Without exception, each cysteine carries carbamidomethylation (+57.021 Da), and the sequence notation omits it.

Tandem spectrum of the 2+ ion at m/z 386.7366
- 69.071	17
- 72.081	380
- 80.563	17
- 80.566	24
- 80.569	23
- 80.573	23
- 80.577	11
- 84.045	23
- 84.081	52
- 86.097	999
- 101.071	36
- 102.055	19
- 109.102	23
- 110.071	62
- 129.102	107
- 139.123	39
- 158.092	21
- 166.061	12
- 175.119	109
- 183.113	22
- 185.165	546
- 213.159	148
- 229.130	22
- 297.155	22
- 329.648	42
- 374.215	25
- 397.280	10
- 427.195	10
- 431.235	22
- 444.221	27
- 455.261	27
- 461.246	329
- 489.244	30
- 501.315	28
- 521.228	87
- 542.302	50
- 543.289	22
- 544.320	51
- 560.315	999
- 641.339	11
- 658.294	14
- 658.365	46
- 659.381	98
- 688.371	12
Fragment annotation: y1+ at 175.119 | y3+ at 374.215 | y4+ at 461.246 | y5+ at 560.315 | y6+ at 659.381 | b2+ at 213.159 | y1-NH3+ at 158.092 | y2-NH3+ at 229.130 | y4-NH3+ at 444.221 | y5-H2O+ at 542.302 | y5-NH3+ at 543.289 | a2+ at 185.165 | immonium V at 72.081 | immonium Q-NH3 at 84.045 | immonium L/I at 86.097 | immonium Q at 101.071
Candidate: LVVSQAR, firm
Modified residues: none; Elemental formula: C33H61N11O10; Precursor error: -2.1 ppm; Explained intensity: 82%; Bonds covered: 5 of 6

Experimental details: The material is from Schistosoma mansoni. Sample conditions: material: esophageal fragment of adult worm; time: adult, 45 days after mouse infection. The digesting enzyme was trypsin. The measurements were made on Q Exactive HF.